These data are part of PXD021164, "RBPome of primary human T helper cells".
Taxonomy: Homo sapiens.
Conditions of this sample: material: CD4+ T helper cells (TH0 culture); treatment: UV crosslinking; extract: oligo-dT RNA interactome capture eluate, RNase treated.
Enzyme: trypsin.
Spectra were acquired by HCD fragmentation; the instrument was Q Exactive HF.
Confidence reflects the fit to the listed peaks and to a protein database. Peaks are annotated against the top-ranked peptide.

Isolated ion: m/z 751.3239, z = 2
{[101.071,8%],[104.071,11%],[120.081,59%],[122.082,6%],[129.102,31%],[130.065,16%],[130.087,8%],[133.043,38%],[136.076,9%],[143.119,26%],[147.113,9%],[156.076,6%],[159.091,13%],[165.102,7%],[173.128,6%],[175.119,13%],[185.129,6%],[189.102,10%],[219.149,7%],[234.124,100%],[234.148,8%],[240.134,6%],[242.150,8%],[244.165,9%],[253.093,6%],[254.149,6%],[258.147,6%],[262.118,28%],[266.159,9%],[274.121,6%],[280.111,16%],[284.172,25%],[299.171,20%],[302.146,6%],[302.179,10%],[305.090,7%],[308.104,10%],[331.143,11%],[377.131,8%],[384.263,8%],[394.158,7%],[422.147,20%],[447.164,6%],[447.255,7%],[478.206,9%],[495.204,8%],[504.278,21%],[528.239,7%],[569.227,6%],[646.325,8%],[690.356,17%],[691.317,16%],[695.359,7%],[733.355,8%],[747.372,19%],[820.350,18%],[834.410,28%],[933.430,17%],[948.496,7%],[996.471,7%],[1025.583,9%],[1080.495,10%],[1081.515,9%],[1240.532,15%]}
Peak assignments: 147.11 (y1 +K) | 284.17 (y2 +H) | 528.24 (y4 +ED) | 691.32 (y5 +Y) | 820.35 (y6 +E) | 933.43 (y7 +L) | 1080.50 (y8 +F) | 1240.53 (y9 +C[Carbamidomethyl]) | 262.12 (b2 +[Carbamidomethyl]-GF) | 422.15 (b3 +C[Carbamidomethyl]) | 569.23 (b4 +F) | 129.10 (y1-H2O) | 130.09 (y1-NH3) | 234.12 (a2) | 394.16 (a3) | 253.09 (internal DH) | 120.08 (Imm-F) | 133.04 (Imm-C(cam)) | 136.08 (Imm-Y)
Interpretation: [Carbamidomethyl]-GFC[Carbamidomethyl]FLEYEDHK
Certainty: 0.70